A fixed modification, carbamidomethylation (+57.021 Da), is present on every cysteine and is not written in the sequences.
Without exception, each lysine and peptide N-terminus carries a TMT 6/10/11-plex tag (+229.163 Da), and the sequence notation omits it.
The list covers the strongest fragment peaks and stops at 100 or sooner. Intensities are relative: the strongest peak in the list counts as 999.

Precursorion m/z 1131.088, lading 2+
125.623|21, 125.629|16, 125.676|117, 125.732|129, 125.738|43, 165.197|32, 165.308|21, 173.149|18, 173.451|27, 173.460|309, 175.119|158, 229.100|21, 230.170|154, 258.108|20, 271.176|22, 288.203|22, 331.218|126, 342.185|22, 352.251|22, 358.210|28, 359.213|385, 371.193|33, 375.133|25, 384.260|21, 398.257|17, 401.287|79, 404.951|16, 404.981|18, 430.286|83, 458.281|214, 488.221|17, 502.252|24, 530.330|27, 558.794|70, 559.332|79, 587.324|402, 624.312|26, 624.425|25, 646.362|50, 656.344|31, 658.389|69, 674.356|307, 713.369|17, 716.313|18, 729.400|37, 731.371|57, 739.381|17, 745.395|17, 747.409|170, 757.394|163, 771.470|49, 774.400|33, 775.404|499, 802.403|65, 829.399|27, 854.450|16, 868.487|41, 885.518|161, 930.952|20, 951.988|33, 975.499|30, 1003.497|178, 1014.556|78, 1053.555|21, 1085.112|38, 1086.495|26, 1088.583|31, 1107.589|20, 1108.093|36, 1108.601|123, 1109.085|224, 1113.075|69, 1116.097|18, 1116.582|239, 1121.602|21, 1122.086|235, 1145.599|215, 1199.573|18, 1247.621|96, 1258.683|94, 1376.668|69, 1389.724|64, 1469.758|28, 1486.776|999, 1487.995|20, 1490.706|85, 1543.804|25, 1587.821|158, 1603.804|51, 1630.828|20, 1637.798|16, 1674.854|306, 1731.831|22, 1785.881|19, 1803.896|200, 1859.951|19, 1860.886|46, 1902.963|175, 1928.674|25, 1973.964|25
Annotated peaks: 175.119 -> y1, 229.100 -> int(PM), 230.170 -> cleaved tag, 258.108 -> int(QE), 271.176 -> y2-NH3, 288.203 -> y2, 331.218 -> a1, 342.185 -> int(PMI), 359.213 -> b1, 371.193 -> int(IQE), 375.133 -> int(MEN), 384.260 -> y3-NH3, 401.287 -> y3, 430.286 -> a2, 458.281 -> b2, 488.221 -> int(IMEN), 530.330 -> y4, 559.332 -> a3, 587.324 -> b3, 646.362 -> a4, 656.344 -> b4-H2O, 658.389 -> y5, 674.356 -> b4, 716.313 -> int(PMIMEN), 747.409 -> a5, 757.394 -> b5-H2O, 771.470 -> y6, 775.404 -> b5, 854.450 -> b6-H2O, 868.487 -> y7-NH3, 885.518 -> y7, 951.988 -> y16^2, 975.499 -> a7, 1003.497 -> b7, 1014.556 -> y8, 1088.583 -> a8, 1116.582 -> b8, 1122.086 -> prec-H2O^2, 1145.599 -> y9, 1247.621 -> b9, 1258.683 -> y10, 1376.668 -> b10, 1389.724 -> y11, 1469.758 -> y12-NH3, 1486.776 -> y12, 1490.706 -> b11, 1587.821 -> y13, 1603.804 -> b12, 1674.854 -> y14, 1785.881 -> y15-H2O, 1803.896 -> y15, 1860.886 -> b14, 1902.963 -> y16, 1973.964 -> b15
Proposed peptides: {"EVESTPMIMENIQELIR": "99%"}
Mods: only the fixed ones
Chemical formula: C94[13C]4H166N23[15N]O32S2
Theoretical neutral mass: 2260.1646 Da
Bond coverage: 16 of 16
Protein's organism: Homo sapiens
Stretches of unproven order: none

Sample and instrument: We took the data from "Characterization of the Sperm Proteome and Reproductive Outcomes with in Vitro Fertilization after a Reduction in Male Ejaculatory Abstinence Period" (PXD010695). The sample was sourced from Homo sapiens. Conditions of this sample: material: sperm from semen; clinical group: normal. Proteins were cut into peptides with trypsin. Setup: Orbitrap Fusion, HCD.